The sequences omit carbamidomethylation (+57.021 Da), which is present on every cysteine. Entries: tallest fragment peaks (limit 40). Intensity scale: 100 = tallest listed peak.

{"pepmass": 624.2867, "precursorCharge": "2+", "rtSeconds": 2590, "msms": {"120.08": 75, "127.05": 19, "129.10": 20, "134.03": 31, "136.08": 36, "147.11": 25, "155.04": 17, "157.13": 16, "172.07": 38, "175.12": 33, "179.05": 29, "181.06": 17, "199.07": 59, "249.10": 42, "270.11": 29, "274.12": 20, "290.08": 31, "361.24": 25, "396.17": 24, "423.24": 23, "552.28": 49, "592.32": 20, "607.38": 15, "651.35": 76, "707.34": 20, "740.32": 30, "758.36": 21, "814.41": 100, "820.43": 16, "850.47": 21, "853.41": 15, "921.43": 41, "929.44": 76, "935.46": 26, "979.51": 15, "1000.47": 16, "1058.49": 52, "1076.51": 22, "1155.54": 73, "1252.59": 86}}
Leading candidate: GNFN[Deamidated]YVEFTR
Certainty: high
Mods: deamidation on N4 | Formula: C57H78N14O18 | Precursor error: -2.4 ppm | Bond coverage: 7 of 9 | Protein match: Myosin regulatory light polypeptide 9 (MYL9, P24844) | Location: 152-161 | Observed mass: 1246.559 Da | Residues the ladder does not order: G1-N2, F8-T9
Peak assignments:
120.08  imm(F)
136.08  imm(Y)
155.04  b2-NH3+
172.07  b2+
175.12  y1+
423.24  y3+
552.28  y4+
651.35  y5+
814.41  y6+
929.44  y7+
1058.49  y8-H2O+
1076.51  y8+

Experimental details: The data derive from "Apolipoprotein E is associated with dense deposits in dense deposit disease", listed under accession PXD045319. The sample material stems from Homo sapiens. The sample: material: laser-microdissected glomeruli (FFPE kidney biopsy). Digestion enzyme: trypsin.